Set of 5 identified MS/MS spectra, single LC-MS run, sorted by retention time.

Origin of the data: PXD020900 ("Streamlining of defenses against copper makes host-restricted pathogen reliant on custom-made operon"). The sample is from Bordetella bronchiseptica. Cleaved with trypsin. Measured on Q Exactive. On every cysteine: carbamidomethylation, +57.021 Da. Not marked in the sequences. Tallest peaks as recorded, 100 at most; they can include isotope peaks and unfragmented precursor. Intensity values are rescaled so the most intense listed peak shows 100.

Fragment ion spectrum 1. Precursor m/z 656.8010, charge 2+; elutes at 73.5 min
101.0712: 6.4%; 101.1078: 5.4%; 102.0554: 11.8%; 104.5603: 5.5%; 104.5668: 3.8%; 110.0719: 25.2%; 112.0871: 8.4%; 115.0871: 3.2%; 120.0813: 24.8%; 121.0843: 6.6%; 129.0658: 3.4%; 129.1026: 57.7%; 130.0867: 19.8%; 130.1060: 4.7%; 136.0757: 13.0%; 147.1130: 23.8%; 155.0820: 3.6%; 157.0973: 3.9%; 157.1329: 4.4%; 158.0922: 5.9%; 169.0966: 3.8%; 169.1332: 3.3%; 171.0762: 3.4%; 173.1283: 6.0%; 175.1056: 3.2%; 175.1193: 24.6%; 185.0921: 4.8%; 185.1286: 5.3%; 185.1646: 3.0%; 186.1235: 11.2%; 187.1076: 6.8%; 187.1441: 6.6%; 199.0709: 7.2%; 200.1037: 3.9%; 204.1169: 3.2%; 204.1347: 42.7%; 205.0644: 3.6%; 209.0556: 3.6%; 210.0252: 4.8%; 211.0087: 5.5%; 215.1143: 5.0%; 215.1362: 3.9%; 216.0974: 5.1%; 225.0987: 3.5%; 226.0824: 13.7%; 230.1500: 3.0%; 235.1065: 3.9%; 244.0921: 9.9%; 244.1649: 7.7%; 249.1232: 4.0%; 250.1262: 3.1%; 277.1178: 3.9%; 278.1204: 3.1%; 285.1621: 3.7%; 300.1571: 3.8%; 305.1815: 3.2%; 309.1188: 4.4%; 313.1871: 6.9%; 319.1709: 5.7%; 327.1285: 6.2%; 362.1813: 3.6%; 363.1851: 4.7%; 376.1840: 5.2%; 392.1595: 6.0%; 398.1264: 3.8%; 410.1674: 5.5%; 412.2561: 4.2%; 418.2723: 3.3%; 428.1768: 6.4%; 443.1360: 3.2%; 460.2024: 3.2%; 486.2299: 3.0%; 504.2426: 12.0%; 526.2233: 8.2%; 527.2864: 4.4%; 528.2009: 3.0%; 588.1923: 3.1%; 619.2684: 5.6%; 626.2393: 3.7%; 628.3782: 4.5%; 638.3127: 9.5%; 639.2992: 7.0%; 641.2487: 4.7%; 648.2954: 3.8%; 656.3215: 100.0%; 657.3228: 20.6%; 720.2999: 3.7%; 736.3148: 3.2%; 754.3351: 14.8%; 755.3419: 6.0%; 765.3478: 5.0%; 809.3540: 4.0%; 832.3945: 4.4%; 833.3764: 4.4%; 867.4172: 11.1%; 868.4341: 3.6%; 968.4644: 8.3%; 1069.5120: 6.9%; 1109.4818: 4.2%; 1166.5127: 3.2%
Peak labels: y1 (147.11) | y2 (204.13) | y4 (376.18) | y6 (504.24) | y7 (641.25) | y8 (754.34) | y9 (867.42) | y10 (968.46) | y11 (1069.51) | b2 (244.09) | b7 (809.35) | b11 (1109.48) | b12 (1166.51) | y1-H2O (129.10) | y1-NH3 (130.09) | y2-H2O (186.12) | y2-NH3 (187.11) | y6-H2O (486.23) | y8-H2O (736.31) | b2-H2O (226.08) | b3-H2O (327.13) | b4-H2O (428.18) | a1 (102.06) | a2 (216.10) | p-NH3^2 (648.30) | imm K (101.11) | y1-H2O+i (130.11) | y8+i (755.34)
Putative IDs: {"ENTTIIDGAGDGK, carrying a sodium ion in place of a proton (+21.982 Da) at an undetermined site": "90%"}
Organism: Bordetella bronchiseptica
Precursor neutral mass: 1311.587 Da

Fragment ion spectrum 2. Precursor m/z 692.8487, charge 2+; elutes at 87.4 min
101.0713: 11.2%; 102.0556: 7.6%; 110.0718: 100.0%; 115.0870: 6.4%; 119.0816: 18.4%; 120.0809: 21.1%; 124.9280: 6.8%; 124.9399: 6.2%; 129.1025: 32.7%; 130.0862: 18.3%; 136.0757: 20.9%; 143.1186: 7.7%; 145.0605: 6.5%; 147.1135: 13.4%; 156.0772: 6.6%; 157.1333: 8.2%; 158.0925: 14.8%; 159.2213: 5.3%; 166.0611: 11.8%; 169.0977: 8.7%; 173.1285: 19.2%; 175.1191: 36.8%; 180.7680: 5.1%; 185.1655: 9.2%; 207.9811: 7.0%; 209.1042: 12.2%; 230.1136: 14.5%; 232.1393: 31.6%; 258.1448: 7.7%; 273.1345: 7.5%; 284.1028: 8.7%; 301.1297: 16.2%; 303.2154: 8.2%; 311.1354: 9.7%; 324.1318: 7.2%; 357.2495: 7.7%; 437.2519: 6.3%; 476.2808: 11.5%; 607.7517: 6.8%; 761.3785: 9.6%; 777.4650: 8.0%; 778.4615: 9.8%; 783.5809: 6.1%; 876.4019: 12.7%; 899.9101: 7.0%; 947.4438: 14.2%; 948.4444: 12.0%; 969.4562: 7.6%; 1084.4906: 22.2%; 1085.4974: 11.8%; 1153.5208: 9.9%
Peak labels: y1 (175.12) | y2 (232.14) | y7 (761.38) | y8 (876.40) | y9 (947.44) | y10 (1084.49) | b4 (437.25) | y1-NH3 (158.09) | a2 (173.13) | internal-HAD (324.13) | imm E (102.06) | imm H (110.07) | y9+i (948.44) | y10+i (1085.50)
Putative IDs: {"LSVHADLETADGR picked at isotope +1": "99%"}
Formula: C57H94N18O22
Theoretical neutral mass: 1382.6790 Da
Share of listed intensity explained: 44%
Organism: Bordetella bronchiseptica
Precursor neutral mass: 1383.683 Da (M+1 peak)

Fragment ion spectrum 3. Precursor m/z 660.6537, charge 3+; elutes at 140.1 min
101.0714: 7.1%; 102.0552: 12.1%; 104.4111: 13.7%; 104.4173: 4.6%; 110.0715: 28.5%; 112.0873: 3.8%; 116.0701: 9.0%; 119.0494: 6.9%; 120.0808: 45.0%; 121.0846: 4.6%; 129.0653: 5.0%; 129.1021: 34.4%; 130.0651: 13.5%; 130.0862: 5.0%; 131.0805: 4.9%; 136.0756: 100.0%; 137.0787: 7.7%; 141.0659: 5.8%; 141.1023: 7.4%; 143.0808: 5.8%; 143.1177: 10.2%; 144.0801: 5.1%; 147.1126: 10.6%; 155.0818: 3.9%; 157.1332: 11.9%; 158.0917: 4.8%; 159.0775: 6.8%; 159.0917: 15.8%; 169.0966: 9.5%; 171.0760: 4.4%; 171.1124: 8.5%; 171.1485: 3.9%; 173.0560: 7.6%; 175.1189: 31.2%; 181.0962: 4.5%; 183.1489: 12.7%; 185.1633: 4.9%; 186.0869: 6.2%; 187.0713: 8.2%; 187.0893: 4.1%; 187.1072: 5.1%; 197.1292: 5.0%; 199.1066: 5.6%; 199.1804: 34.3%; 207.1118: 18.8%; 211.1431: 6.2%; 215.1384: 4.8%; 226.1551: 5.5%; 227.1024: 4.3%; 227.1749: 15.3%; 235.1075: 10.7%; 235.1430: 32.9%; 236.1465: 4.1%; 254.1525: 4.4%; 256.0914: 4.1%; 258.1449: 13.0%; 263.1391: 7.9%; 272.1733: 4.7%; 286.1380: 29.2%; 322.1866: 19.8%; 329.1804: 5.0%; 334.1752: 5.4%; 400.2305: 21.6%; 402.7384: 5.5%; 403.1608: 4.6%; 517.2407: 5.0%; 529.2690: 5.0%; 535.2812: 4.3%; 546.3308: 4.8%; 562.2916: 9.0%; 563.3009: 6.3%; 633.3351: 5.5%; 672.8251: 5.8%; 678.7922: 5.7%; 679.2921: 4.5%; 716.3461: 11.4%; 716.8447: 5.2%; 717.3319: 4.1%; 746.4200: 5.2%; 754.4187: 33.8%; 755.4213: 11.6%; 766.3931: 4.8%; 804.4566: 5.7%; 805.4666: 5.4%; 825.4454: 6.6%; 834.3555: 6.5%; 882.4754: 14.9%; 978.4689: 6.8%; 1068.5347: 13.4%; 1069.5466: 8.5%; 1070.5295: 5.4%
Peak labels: y1 (175.12) | y3 (400.23) | y4 (529.27) | y5^2 (329.18) | y6 (754.42) | y7 (825.45) | y8 (882.48) | y10 (1068.53) | y12^2 (672.83) | y13^2 (716.35) | b2 (173.06) | b3 (286.14) | y1-NH3 (158.09) | b14-NH3^2 (717.33) | a3 (258.14) | internal-GIY (334.18) | imm Q (101.07) | imm E (102.06) | imm R-NH3 (112.09) | imm F (120.08) | imm Y (136.08) | imm F+i (121.08) | imm Y+i (137.08) | y13^2+i (716.84) | y6+i (755.42) | y10+i (1069.55)
Putative IDs: {"DGIYVSFEGEGAPKEPQR picked at isotope +1": "99%"}
Formula: C87H131N23O30
Theoretical neutral mass: 1977.9432 Da
Share of listed intensity explained: 43%
Organism: Bordetella bronchiseptica
Precursor neutral mass: 1978.939 Da (M+1 peak)

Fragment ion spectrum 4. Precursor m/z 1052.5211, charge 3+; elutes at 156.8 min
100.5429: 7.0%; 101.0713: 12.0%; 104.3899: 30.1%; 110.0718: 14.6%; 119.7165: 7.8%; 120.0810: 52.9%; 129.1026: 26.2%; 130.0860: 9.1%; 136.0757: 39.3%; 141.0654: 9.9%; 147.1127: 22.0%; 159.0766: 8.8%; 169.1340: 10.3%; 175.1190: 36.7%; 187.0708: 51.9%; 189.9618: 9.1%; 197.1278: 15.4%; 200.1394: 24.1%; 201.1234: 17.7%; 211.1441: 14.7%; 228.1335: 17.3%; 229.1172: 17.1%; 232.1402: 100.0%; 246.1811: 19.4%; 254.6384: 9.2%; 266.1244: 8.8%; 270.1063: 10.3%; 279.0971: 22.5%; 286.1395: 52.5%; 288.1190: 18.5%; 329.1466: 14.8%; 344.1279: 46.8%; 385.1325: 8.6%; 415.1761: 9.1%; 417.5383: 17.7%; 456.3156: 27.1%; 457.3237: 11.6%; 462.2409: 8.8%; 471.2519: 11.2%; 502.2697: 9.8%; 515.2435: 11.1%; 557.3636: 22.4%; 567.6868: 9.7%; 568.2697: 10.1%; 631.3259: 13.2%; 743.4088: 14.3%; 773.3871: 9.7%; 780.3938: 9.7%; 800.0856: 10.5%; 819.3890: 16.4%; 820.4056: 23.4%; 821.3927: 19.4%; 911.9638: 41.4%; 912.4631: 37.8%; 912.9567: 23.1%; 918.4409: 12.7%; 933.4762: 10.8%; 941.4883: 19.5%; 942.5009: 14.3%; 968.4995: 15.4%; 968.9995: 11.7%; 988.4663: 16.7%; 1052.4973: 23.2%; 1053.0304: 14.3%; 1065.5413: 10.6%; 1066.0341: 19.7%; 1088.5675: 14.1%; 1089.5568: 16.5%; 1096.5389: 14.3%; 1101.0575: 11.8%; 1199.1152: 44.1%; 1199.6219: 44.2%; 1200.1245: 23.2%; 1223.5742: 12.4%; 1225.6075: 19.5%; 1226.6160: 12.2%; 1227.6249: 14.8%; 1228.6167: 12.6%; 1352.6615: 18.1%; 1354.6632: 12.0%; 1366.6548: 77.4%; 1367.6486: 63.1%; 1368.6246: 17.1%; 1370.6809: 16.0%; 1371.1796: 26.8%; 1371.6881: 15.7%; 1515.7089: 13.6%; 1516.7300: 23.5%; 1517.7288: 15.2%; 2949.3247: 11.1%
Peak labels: y1 (175.12) | y2 (232.14) | y7 (773.39) | y12 (1370.68) | y17^2 (911.96) | y18^2 (968.50) | y20^2 (1065.54) | y21^2 (1101.06) | y23^2 (1199.12) | b2 (187.07) | b3 (286.14) | b4 (415.18) | y12-H2O (1352.66) | a2 (159.08) | internal-VAG (228.13) | internal-AGH (266.12) | internal-PMD (344.13) | imm Q (101.07) | imm H (110.07) | y17^2+i (912.46) | y17^2+2i (912.96) | y18^2+i (969.00) | y20^2+i (1066.03) | y23^2+i (1199.62) | y23^2+2i (1200.12) | y12+i (1371.69)
Putative IDs: {"GEVEPMDPVAGHIPGALNRPNTENLQADGR picked at isotope +1": "90%"}
Formula: C132H212N42O46S
Theoretical neutral mass: 3153.5262 Da
Share of listed intensity explained: 38%
Organism: Bordetella bronchiseptica
Precursor neutral mass: 3154.541 Da (M+1 peak)

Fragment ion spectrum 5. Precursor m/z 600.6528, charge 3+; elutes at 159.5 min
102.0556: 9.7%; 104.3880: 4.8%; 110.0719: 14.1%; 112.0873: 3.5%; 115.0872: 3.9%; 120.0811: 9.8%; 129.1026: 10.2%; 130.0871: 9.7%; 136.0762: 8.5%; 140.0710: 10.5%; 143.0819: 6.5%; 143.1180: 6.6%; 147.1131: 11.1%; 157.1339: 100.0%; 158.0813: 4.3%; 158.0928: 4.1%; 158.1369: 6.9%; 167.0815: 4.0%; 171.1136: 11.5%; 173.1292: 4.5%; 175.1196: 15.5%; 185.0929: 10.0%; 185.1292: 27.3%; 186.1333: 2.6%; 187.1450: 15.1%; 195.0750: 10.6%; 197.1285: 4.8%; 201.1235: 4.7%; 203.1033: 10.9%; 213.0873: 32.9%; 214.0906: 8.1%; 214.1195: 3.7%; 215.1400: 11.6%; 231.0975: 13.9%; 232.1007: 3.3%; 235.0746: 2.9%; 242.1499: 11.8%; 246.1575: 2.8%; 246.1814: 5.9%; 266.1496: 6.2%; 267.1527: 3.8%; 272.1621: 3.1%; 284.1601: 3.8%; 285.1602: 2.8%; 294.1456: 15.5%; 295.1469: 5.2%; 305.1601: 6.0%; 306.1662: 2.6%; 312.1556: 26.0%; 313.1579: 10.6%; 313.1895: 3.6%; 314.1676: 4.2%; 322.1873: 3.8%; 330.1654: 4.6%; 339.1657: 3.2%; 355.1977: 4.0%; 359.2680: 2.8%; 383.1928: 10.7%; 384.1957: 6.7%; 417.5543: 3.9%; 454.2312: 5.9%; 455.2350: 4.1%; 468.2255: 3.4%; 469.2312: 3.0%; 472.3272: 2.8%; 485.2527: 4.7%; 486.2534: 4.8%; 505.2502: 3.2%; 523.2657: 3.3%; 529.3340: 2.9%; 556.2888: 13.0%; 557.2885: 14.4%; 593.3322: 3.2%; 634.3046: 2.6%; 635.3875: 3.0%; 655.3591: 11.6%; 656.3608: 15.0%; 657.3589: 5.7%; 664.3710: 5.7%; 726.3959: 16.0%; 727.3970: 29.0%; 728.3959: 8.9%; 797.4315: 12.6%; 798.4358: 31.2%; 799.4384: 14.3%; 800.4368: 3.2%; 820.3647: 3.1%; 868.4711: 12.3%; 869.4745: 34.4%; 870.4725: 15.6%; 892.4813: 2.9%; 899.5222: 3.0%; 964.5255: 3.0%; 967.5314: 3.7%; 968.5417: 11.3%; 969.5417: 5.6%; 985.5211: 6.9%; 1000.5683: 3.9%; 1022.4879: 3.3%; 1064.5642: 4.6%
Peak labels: y1 (147.11) | y2 (246.18) | y3 (359.27) | y5 (593.33) | y6 (664.37) | y8 (892.48) | y10 (1064.56) | b2 (185.13) | b3 (314.17) | b9^2 (454.23) | b10 (1022.49) | y1-H2O (129.10) | y1-NH3 (130.09) | y5-CH4SO (529.33) | y9-CH4SO (899.52) | y10-CH4SO (1000.57) | a2 (157.13) | internal-IAS (272.16) | imm E (102.06) | imm H (110.07) | a2+i (158.14) | b2+i (186.13)
Putative IDs: {"AIELNGHTADIASM(ox)LVK picked at isotope +1": "98%"}
Formula: C77H131N21O26S
Theoretical neutral mass: 1797.9295 Da
Share of listed intensity explained: 27%
Organism: Bordetella bronchiseptica
Precursor neutral mass: 1798.937 Da (M+1 peak)